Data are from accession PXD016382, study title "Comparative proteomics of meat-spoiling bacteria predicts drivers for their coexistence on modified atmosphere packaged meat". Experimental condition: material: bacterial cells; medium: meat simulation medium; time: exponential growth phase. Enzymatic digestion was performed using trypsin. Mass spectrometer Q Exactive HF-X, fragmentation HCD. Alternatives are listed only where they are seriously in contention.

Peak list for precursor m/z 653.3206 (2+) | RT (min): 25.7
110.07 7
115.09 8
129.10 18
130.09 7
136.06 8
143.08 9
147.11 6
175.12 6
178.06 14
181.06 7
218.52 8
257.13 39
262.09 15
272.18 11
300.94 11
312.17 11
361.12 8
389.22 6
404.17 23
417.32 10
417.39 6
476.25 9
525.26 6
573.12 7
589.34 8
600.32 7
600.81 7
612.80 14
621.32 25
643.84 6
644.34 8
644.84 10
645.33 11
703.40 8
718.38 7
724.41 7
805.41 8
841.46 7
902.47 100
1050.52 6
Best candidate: AANM(ox)PSELSGGQK
Confidence in the match: firm, 99%
Calculated mass: 1304.6031 Da; Error: +18.0 ppm; Explained intensity: 59%; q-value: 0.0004
Ion assignments:
  115.09 a(2)
  129.10 y(1)-H2O
  130.09 y(1)-NH3
  143.08 b(2)
  147.11 y(1)
  257.13 b(3)
  262.09 int. NM(ox)
  389.22 y(4)
  404.17 b(4)
  476.25 y(5)
  525.26 y(10)^2+
  589.34 y(6)
  621.32 precursor-CH4SO^2+
  718.38 y(7)
  805.41 y(8)
  902.47 y(9)